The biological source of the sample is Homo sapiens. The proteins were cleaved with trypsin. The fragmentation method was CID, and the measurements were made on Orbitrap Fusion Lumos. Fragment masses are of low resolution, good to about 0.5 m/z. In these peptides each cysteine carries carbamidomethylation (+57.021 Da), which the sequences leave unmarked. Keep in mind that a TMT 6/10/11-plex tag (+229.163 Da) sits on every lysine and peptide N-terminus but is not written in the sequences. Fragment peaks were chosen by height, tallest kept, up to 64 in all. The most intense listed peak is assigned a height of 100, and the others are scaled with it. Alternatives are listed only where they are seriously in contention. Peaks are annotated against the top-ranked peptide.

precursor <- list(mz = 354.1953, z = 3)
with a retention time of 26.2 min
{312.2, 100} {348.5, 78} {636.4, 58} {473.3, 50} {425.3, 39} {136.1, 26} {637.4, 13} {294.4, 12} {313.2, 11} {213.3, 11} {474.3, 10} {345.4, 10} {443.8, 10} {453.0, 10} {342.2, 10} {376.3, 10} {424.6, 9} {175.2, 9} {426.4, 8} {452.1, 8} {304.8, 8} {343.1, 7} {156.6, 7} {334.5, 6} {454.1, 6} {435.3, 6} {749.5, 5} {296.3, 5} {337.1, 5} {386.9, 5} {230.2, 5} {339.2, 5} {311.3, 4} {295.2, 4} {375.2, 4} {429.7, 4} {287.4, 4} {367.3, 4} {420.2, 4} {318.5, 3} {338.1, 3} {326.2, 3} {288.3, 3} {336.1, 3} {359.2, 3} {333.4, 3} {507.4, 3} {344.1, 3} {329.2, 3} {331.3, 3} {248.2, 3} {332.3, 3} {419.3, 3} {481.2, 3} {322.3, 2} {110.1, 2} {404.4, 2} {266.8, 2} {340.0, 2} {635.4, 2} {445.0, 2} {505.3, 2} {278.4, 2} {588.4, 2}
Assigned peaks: 175.2: y1 +R, 312.2: y2 +H, 425.3: y3 +I, 213.3: y3^2, 636.4: b4, 749.5: b5 +I, 443.8: b6^2 +H, 348.5: precursor-18^3, 110.1: immonium H, 136.1: immonium Y, 426.4: y3 iso1, 637.4: b4 iso1
Possible identities:
1. YEGGIHR: 0.75